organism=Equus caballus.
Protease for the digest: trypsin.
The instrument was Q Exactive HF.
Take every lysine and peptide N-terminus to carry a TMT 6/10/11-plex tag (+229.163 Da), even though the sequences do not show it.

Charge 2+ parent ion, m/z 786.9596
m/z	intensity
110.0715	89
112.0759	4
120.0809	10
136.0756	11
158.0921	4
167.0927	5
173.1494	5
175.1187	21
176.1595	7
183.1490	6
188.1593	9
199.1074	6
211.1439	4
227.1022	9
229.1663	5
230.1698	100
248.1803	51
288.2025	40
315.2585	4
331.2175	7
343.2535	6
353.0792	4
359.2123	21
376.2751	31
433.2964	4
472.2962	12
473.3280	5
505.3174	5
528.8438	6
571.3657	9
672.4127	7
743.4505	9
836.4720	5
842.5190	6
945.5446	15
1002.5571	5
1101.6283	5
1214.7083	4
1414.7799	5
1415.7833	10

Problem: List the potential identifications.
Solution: EIVTAVTVQDLR (0.99)

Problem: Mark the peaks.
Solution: 158.0921: y1-NH3, 175.1187: y1, 230.1698: tag ion, 288.2025: y2, 331.2175: a1, 359.2123: b1, 472.2962: b2, 571.3657: b3, 672.4127: b4, 743.4505: b5, 842.5190: b6, 1002.5571: y9, 1101.6283: y10, 1214.7083: y11